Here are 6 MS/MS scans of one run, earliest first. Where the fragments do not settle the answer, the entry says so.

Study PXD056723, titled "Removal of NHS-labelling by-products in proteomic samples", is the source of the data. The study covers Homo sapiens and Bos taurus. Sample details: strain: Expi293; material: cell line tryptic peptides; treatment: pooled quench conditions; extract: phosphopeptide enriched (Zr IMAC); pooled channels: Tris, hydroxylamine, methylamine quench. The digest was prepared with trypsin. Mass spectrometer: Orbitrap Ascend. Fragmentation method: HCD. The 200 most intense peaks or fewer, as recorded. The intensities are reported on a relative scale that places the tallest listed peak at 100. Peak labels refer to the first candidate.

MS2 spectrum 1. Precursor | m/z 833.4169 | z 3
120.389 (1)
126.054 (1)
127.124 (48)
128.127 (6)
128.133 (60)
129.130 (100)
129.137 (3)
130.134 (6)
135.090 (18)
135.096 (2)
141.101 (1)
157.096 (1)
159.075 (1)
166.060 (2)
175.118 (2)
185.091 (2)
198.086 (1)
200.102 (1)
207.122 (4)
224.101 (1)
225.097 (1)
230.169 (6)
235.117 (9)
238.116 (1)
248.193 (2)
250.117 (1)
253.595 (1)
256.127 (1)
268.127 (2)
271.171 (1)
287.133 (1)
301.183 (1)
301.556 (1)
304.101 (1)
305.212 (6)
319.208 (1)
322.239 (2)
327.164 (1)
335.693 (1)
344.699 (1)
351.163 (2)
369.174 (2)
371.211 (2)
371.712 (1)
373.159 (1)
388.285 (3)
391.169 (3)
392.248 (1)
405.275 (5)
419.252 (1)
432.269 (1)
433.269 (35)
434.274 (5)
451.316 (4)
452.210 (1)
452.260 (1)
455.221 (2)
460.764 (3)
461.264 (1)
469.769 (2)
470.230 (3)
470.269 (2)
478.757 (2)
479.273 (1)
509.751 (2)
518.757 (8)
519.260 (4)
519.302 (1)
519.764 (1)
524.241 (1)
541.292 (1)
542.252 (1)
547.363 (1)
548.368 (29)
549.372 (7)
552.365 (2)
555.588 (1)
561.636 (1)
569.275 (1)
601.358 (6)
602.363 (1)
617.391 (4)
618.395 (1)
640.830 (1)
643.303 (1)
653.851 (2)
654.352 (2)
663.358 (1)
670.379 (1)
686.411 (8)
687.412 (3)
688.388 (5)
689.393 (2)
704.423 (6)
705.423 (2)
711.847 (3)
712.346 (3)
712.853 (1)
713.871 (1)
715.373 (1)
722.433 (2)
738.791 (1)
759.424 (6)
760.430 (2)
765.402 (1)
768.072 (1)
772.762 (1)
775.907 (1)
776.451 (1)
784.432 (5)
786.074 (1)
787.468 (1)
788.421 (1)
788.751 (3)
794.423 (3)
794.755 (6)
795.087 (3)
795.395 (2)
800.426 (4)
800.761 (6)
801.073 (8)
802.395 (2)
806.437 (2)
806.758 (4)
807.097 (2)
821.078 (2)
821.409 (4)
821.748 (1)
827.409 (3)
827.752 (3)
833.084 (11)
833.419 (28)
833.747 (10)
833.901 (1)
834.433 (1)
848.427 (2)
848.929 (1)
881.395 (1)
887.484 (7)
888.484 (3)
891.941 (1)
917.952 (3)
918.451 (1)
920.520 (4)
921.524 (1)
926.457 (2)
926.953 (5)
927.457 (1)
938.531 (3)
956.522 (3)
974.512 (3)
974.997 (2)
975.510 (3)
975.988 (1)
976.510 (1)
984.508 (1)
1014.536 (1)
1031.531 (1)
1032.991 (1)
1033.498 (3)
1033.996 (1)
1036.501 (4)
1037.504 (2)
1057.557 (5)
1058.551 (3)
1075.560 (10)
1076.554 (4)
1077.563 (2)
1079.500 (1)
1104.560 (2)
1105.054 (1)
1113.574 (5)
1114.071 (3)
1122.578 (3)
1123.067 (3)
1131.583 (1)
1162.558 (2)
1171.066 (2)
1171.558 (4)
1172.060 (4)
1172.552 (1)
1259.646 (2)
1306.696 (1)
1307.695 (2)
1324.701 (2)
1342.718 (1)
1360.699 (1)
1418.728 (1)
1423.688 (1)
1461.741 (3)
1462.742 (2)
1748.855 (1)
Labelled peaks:
ion	m/z
y1	451.316
y2	548.368
y4	802.395
y5 2+	470.230
y6	1036.501
y6 2+	518.757
y7 2+	569.275
y10 2+	711.847
y17 2+	1032.991
b1	433.269
b3	601.358
b4	688.388
b5	759.424
b6	887.484
b7	974.512
b8	1075.560
b10	1259.646
b11	1360.699
b12	1461.741
b14 2+	848.427
b15 2+	891.941
y3-H3PO4	617.391
y4-H3PO4	704.423
y6-H3PO4	938.531
y6-H3PO4 2+	469.769
y6-H2O 2+	509.751
y10-H3PO4	1324.701
b4-H2O	670.379
b8-H2O	1057.557
b16-H3PO4 2+	926.457
a1	405.275
precursor-H3PO4 3+	800.426
precursor-NH3 3+	827.409
precursor 3+	833.084
int PS-CO	157.096
int AS	159.075
int PS	185.091
int AQ	200.102
int PH-CO	207.122
int HS	225.097
int PH	235.117
int PAS-H2O	238.116
int PAS	256.127
int SAQ	287.133
int PASA	327.164
int PASAQ	455.221
int PASAQS	542.252
whole tag	305.212
reporter ion	127.124
reporter ion	128.127
reporter ion	128.133
reporter ion	129.130
reporter ion	129.137
reporter ion	130.134
b1 iso1	434.274
y6-H3PO4 2+ iso1	470.269
y6 2+ iso1	519.260
y6 2+ iso2	519.764
y2 iso1	549.372
b3 iso1	602.363
y3-H3PO4 iso1	618.395
b4 iso1	689.393
y4-H3PO4 iso1	705.423
y10 2+ iso1	712.346
y10 2+ iso2	712.853
b5 iso1	760.430
precursor-H3PO4 3+ iso1	800.761
precursor 3+ iso1	833.419
precursor 3+ iso2	833.747
b14 2+ iso1	848.929
b6 iso1	888.484
b16-H3PO4 2+ iso1	926.953
b16-H3PO4 2+ iso2	927.457
b7 iso1	975.510
b7 iso2	976.510
y17 2+ iso1	1033.498
y17 2+ iso2	1033.996
y6 iso1	1037.504
b8-H2O iso1	1058.551
b12 iso1	1462.742
Candidate peptides:
1. (tmtpro)-QPASAQSTPSTTPHSS(ph)PK(tmtpro) isolated at M+1: very strong, 98%
Elemental formula: C91[13C]14H172N25[15N]4O38P | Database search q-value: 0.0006 | Taxon: Homo sapiens

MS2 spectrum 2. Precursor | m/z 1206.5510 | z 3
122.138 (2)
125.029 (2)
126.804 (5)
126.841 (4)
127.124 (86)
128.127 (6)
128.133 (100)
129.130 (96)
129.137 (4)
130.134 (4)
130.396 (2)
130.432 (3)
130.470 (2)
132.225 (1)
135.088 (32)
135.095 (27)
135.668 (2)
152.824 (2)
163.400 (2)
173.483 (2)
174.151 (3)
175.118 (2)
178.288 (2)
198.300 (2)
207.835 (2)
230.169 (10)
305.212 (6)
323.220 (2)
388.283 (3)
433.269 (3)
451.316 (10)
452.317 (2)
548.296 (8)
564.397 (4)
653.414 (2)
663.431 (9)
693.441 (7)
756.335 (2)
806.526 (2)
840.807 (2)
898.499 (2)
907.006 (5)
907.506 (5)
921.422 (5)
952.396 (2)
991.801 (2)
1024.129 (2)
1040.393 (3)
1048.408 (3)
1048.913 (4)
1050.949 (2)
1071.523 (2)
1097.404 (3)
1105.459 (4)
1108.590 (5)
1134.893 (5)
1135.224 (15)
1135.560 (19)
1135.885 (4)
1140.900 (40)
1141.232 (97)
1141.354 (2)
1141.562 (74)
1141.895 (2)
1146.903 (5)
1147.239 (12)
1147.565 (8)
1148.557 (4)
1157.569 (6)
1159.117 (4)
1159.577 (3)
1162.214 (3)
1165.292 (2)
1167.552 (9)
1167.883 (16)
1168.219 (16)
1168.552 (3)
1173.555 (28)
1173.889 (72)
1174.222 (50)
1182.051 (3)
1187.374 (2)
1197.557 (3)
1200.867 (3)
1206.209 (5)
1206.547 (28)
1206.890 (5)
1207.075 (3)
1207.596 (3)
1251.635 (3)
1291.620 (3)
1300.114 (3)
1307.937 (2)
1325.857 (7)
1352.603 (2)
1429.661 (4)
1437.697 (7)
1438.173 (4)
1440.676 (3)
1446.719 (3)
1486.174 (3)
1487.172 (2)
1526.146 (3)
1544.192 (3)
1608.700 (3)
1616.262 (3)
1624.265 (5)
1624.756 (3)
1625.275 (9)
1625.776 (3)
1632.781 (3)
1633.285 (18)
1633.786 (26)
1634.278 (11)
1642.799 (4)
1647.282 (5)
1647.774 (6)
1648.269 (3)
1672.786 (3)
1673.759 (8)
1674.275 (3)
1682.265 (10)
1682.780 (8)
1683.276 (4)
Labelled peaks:
ion	m/z
y1	451.316
y2	564.397
y3	693.441
y4	806.526
y6	1325.857
y6 2+	663.431
y10 2+	907.006
b1	433.269
b2	548.296
y10-NH3 2+	898.499
y16-NH3 2+	1300.114
y20-H3PO4 2+	1486.174
b16-H3PO4 2+	1097.404
precursor-H3PO4 3+	1173.555
precursor 3+	1206.209
whole tag	305.212
reporter ion	127.124
reporter ion	128.127
reporter ion	128.133
reporter ion	129.130
reporter ion	129.137
reporter ion	130.134
y1 iso1	452.317
y10 2+ iso1	907.506
precursor-H3PO4 3+ iso1	1173.889
precursor-H3PO4 3+ iso2	1174.222
precursor 3+ iso1	1206.547
precursor 3+ iso2	1206.890
Candidate peptides:
1. (tmtpro)-QN(deam)GS(ph)NDS(ph)DRYSDNEEDSK(tmtpro)IELK(tmtpro) isolated at M+1: strong, 85%
Elemental formula: C125[13C]21H235N33[15N]6O62P2

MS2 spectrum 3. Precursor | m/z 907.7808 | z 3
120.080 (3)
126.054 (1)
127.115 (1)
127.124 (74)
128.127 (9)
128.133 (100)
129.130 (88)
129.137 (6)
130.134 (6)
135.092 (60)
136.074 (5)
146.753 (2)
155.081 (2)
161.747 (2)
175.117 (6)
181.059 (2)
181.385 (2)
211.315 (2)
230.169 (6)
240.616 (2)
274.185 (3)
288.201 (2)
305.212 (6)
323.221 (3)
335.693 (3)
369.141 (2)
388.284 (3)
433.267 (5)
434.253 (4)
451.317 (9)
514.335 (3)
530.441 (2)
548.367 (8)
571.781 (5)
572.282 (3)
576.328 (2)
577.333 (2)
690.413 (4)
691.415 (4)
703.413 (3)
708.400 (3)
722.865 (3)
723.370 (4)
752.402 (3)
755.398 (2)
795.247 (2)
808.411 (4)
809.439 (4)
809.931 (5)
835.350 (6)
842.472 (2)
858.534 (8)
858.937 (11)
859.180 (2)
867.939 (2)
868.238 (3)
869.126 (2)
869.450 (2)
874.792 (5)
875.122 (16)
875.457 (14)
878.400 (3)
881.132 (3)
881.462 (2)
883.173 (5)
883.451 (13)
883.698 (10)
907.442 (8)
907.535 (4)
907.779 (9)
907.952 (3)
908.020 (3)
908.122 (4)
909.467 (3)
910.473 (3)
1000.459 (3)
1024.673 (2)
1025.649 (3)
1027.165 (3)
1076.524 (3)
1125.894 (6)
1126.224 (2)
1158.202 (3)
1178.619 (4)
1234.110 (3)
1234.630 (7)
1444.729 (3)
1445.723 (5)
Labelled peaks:
ion	m/z
y1	451.317
y2	548.367
y3	708.400
y5	909.467
y10	1444.729
y10 2+	722.865
b1	433.267
b6	1000.459
b8-H3PO4	1178.619
precursor-H3PO4 3+	874.792
precursor 3+	907.442
Imm-Y	136.074
whole tag	305.212
reporter ion	127.124
reporter ion	128.127
reporter ion	128.133
reporter ion	129.130
reporter ion	129.137
reporter ion	130.134
y10 2+ iso1	723.370
precursor-H3PO4 3+ iso1	875.122
precursor-H3PO4 3+ iso2	875.457
precursor 3+ iso1	907.779
y5 iso1	910.473
y10 iso1	1445.723
Candidate peptides:
1. (tmtpro)-QAS(ph)TVEYLPGMLHSNC(cam)PK(tmtpro) isolated at M+1: weak, 50%
2. (tmtpro)-QAST(ph)VEYLPGMLHSNC(cam)PK(tmtpro) isolated at M+1: very weak, 20%

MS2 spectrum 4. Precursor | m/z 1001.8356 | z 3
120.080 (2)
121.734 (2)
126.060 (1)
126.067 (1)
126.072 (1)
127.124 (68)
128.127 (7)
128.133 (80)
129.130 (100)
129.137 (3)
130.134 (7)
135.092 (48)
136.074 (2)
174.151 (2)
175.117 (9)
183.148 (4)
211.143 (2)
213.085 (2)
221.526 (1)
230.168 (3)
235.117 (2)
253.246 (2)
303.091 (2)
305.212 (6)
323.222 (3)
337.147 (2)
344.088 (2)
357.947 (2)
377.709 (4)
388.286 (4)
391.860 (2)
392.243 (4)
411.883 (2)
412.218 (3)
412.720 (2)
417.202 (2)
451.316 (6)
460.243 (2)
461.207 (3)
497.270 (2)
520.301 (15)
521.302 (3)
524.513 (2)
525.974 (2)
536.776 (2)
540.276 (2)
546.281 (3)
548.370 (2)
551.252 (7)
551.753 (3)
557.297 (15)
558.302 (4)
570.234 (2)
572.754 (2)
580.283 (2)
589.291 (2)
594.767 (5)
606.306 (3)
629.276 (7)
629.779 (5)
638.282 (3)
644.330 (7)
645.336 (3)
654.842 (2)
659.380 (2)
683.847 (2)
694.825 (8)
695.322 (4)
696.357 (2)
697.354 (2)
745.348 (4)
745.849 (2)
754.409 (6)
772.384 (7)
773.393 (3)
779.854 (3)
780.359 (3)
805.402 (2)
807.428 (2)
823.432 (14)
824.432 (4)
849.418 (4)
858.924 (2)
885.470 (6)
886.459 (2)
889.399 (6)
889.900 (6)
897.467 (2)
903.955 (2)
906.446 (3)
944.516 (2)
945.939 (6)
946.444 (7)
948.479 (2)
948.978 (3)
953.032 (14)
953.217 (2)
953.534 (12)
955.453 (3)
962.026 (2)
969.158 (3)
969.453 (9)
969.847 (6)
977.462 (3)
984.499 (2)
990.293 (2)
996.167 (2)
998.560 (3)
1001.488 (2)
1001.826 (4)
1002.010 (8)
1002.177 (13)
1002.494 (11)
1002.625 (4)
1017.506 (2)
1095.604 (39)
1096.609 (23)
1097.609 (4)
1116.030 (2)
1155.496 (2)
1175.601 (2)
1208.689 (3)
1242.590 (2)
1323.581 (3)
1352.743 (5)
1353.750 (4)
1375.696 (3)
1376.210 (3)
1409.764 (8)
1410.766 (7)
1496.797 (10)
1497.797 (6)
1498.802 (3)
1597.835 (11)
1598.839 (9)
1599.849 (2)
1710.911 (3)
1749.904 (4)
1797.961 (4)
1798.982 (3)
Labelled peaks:
ion	m/z
y1	175.117
y4	460.243
y5	557.297
y6	644.330
y7	772.384
y8	885.470
y9	998.560
y10	1095.604
y11	1208.689
y13	1352.743
y14	1409.764
y15	1496.797
y16	1597.835
y17	1710.911
y18	1797.961
y24 2+	1242.590
b1	392.243
b2	520.301
b4	754.409
b4 2+	377.709
b5 2+	461.207
y5-NH3	540.276
b5-H3PO4	823.432
b5-H3PO4 2+	412.218
b7-H2O 2+	551.252
b8-H2O 2+	594.767
b9-H2O 2+	638.282
b10-H3PO4 2+	654.842
b10-H2O 2+	694.825
b11-H2O 2+	745.348
b15-H3PO4 2+	849.418
b15-H2O 2+	889.399
b16-H2O 2+	945.939
precursor-NH3 3+	996.167
precursor 3+	1001.826
int LP-CO	183.148
int LP	211.143
int PH	235.117
whole tag	305.212
reporter ion	127.124
reporter ion	128.127
reporter ion	128.133
reporter ion	129.130
reporter ion	129.137
reporter ion	130.134
b5-H3PO4 2+ iso1	412.720
b2 iso1	521.302
b7-H2O 2+ iso1	551.753
y5 iso1	558.302
y6 iso1	645.336
b10-H2O 2+ iso1	695.322
b11-H2O 2+ iso1	745.849
y7 iso1	773.393
b5-H3PO4 iso1	824.432
b15-H2O 2+ iso1	889.900
b16-H2O 2+ iso1	946.444
y10 iso1	1096.609
y10 iso2	1097.609
y13 iso1	1353.750
y14 iso1	1410.766
y15 iso1	1497.797
y15 iso2	1498.802
y16 iso1	1598.839
y16 iso2	1599.849
Candidate peptides:
1. (tmtpro)-SQPHS(ph)PTSSLTSGGSLPLLQSPPSTR: very strong, 99%
Elemental formula: C119[13C]7H209N34[15N]2O46P | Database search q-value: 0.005 | Specificity: one end was not made by the enzyme

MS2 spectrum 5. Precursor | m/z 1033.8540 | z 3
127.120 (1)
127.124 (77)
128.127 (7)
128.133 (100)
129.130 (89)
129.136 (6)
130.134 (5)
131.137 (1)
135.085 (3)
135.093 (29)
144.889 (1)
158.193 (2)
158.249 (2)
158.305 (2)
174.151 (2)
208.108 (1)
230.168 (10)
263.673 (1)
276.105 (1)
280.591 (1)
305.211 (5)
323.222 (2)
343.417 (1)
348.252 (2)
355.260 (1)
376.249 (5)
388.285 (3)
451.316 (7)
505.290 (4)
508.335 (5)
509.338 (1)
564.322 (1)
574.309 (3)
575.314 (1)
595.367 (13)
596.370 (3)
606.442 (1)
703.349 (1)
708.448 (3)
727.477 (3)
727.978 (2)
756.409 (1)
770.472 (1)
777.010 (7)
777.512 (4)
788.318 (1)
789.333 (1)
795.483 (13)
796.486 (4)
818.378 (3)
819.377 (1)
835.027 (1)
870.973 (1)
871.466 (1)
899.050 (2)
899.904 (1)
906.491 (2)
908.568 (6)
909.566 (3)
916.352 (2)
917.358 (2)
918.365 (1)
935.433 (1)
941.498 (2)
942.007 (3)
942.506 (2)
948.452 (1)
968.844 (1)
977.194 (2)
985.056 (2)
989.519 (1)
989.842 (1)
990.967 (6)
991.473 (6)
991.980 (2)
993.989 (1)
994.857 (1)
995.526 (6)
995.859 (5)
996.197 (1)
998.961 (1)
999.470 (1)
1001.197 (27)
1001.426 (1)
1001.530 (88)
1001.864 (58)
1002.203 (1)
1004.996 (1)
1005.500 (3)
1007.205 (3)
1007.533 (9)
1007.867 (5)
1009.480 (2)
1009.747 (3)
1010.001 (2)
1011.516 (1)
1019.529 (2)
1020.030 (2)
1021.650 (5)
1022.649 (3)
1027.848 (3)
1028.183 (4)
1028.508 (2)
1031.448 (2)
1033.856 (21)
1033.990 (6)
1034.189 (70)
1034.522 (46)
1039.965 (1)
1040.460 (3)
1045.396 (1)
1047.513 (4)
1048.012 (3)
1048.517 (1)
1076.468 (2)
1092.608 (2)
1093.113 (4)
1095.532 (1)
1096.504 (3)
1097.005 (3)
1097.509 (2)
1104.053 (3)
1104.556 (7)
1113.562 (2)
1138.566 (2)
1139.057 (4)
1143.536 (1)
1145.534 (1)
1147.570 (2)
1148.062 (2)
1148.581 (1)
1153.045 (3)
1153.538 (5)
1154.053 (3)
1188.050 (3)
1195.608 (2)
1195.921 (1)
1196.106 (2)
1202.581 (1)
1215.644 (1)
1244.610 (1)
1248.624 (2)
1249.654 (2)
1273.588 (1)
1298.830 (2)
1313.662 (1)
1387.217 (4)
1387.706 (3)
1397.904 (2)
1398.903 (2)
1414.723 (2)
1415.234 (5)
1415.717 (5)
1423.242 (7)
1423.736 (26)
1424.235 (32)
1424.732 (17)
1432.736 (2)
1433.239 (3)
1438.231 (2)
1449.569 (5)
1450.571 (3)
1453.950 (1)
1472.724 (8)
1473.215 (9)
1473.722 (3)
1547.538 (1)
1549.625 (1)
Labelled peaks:
ion	m/z
y1	451.316
y2	508.335
y3	595.367
y4	708.448
y5	795.483
y6	908.568
y7	1021.650
y8	1453.950
y8 2+	727.477
y9 2+	777.010
y11 2+	899.050
y14 2+	1092.608
b1	376.249
b2	505.290
b5	916.352
b6	1045.396
b10	1547.538
b12 2+	1039.965
b13 2+	1096.504
b14 2+	1153.045
y18-H3PO4 2+	1313.662
b3-H3PO4	574.309
b4-H3PO4	703.349
b5-H3PO4	818.378
b7-H3PO4	1076.468
b10-H3PO4	1449.569
b12-H3PO4 2+	990.967
b12-NH3 2+	1031.448
b13-H3PO4 2+	1047.513
b14-H3PO4 2+	1104.053
b15-H3PO4 2+	1147.570
b15-NH3 2+	1188.050
a1	348.252
precursor-H3PO4 3+	1001.197
precursor-H2O 3+	1027.848
precursor 3+	1033.856
whole tag	305.211
reporter ion	127.120
reporter ion	127.124
reporter ion	128.127
reporter ion	128.133
reporter ion	129.130
reporter ion	129.136
reporter ion	130.134
reporter ion	131.137
y2 iso1	509.338
b3-H3PO4 iso1	575.314
y3 iso1	596.370
y8 2+ iso1	727.978
y9 2+ iso1	777.512
y5 iso1	796.486
b5-H3PO4 iso1	819.377
y6 iso1	909.566
b5 iso1	917.358
b5 iso2	918.365
b12-H3PO4 2+ iso1	991.473
b12-H3PO4 2+ iso2	991.980
precursor-H3PO4 3+ iso1	1001.530
precursor-H3PO4 3+ iso2	1001.864
precursor-H3PO4 3+ iso3	1002.203
y7 iso1	1022.649
precursor-H2O 3+ iso1	1028.183
precursor-H2O 3+ iso2	1028.508
precursor 3+ iso1	1034.189
precursor 3+ iso2	1034.522
b12 2+ iso1	1040.460
b13-H3PO4 2+ iso1	1048.012
b13-H3PO4 2+ iso2	1048.517
b13 2+ iso1	1097.005
b13 2+ iso2	1097.509
b14-H3PO4 2+ iso1	1104.556
b15-H3PO4 2+ iso1	1148.062
b14 2+ iso1	1153.538
b10-H3PO4 iso1	1450.571
Candidate peptides:
1. (tmtpro)-AES(ph)EDEEEEDVK(tmtpro)LLSISGK(tmtpro): very strong, 99%
Elemental formula: C111[13C]21H219N24[15N]6O51P | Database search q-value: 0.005 | Taxon: Homo sapiens | Specificity: one end was not made by the enzyme

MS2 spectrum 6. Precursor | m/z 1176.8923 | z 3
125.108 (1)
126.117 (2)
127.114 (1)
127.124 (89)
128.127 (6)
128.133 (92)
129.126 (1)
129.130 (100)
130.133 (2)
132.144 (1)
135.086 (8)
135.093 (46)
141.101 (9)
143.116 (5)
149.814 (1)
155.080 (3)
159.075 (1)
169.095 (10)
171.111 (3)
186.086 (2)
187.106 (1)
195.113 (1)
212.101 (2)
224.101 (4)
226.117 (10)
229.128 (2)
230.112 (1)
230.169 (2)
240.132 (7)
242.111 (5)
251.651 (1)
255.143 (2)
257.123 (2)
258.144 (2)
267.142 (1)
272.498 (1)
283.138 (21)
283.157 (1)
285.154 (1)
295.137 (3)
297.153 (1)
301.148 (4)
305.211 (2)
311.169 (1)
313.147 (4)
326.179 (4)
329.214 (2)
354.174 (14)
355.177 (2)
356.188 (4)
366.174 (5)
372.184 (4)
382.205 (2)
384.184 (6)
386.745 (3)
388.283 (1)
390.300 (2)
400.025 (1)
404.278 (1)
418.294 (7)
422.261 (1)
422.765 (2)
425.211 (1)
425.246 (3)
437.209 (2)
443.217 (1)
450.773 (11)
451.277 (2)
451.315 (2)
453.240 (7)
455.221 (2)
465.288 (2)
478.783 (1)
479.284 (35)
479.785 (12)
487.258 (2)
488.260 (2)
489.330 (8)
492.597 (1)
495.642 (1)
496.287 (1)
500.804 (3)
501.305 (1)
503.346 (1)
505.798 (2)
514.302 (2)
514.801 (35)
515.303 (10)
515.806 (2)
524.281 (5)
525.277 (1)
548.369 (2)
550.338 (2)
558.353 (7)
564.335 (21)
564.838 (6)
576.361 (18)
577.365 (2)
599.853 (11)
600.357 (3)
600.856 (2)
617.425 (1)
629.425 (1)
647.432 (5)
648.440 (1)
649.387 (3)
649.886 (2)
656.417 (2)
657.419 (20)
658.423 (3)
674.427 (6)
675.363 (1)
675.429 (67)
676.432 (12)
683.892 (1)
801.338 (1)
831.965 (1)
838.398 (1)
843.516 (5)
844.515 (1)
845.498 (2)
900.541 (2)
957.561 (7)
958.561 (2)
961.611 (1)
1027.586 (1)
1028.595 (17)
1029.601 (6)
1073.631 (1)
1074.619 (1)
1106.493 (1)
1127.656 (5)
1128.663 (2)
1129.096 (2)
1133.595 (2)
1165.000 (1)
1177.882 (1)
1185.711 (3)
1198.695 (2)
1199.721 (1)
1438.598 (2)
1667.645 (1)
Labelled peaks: -
Candidate peptides: unidentified